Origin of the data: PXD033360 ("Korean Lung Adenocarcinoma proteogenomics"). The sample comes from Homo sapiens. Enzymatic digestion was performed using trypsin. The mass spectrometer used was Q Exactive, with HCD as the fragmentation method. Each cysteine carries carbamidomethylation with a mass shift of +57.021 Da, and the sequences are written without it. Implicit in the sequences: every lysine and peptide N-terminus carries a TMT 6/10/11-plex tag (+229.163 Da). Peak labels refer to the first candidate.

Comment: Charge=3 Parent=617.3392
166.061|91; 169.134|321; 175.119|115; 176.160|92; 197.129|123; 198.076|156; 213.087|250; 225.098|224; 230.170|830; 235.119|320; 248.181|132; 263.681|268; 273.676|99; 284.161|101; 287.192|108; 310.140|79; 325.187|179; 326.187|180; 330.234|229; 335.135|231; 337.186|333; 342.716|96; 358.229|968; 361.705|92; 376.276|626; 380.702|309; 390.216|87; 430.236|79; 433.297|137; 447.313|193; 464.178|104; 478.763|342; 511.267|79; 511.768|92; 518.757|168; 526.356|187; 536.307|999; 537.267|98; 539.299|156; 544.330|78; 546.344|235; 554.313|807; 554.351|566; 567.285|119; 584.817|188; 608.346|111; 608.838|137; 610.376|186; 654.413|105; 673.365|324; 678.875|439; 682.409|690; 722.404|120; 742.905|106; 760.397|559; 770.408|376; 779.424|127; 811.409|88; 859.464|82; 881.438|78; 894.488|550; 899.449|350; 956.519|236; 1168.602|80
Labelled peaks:
m/z 376.276: y1
m/z 536.307: y2
m/z 673.365: y3
m/z 337.186: y3++
m/z 760.397: y4
m/z 380.702: y4++
m/z 859.464: y5
m/z 430.236: y5++
m/z 956.519: y6
m/z 478.763: y6++
m/z 1168.602: y8
m/z 358.229: b1
m/z 554.351: b3
m/z 682.409: b4
m/z 894.488: b6
m/z 330.234: a1
m/z 526.356: a3
m/z 654.413: a4
m/z 169.134: PV-CO internal
m/z 197.129: PV internal
m/z 213.087: PD internal
m/z 225.098: SH internal
m/z 284.161: PVS internal
m/z 310.140: PDP internal
m/z 325.187: PVQ internal
m/z 537.267: PVQPD internal
m/z 230.170: cleaved tag
Call: QPVQPDPVSHCK
Confidence in the match: almost certain, 99%
Could also be: n/a
PTMs: only the fixed ones
Formula: C75[13C]8H134N20[15N]2O23S
Theoretical neutral mass: 1848.9922 Da
Explained intensity: 59%
Cleavages seen: 9 of 11
Protein match: Integrin beta-1 (ITGB1, P05556)
Location: 681-692
Measured neutral mass: 1848.996 Da
Stretches of unproven order: P2-V3, P5-D6